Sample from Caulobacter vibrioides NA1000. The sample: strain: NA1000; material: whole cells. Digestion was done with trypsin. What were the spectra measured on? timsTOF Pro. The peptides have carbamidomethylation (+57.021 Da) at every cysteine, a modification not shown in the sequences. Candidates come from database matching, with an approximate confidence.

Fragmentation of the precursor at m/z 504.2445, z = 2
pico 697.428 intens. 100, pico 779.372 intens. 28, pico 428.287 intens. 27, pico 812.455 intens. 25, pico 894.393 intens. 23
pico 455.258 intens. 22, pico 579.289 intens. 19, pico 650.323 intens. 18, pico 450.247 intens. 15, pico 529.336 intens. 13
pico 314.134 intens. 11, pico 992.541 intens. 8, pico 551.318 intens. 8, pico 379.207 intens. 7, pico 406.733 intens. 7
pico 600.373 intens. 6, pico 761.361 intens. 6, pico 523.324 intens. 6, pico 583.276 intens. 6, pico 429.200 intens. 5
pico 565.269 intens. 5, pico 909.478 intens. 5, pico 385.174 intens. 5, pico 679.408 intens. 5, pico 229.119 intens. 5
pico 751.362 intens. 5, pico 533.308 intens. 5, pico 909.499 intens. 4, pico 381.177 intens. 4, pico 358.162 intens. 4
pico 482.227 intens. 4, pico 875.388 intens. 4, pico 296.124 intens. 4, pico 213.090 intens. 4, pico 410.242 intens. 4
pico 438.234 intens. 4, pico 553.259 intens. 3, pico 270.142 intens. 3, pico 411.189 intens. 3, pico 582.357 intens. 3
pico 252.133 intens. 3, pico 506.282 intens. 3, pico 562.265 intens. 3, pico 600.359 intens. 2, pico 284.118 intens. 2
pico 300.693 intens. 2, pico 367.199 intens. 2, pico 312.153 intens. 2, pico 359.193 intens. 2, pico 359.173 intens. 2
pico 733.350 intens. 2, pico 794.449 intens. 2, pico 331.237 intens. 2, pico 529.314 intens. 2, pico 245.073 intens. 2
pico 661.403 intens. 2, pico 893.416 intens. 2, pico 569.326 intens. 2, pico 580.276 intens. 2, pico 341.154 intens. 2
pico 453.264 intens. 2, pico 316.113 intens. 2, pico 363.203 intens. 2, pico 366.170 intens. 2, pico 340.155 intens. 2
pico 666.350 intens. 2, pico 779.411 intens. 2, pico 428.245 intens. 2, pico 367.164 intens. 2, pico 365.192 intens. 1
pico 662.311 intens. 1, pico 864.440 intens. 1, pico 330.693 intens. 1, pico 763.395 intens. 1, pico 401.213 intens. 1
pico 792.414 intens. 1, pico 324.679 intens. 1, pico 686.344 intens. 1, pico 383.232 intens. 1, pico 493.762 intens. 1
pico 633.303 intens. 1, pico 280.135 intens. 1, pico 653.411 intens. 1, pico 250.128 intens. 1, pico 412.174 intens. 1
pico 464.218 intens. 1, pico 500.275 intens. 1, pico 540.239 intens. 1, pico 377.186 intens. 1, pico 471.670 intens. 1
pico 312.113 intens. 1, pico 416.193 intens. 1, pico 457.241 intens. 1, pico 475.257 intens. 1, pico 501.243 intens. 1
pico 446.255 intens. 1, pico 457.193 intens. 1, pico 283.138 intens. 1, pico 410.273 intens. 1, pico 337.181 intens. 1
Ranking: {"LDEAEAGFR": "99%"}
Mods: none; Chemical formula: C43H66N12O16; Calculated monoisotopic mass: 1006.4720 Da; Matched intensity: 27%; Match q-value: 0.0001; Protein: SAM-dependent methyltransferase (CCNA_02530, A0A0H3CA07); Position in protein: 22-30; Protein's organism: Caulobacter vibrioides; Neutral mass: 1006.474 Da; Order not fixed by the main ion series: G7-R9
Peak labels: y3 at 379.207, y4 at 450.247, y5 at 579.289, y6 at 650.323, y7 at 779.372, y8 at 894.393, b2 at 229.119, b3 at 358.162, b4 at 429.200, y5-NH3 at 562.265, y6-NH3 at 633.303, y7-H2O at 761.361, y7-H2O^2 at 381.177, b3-H2O at 340.155, b4-H2O at 411.189, b5-H2O at 540.239, internal DEA at 316.113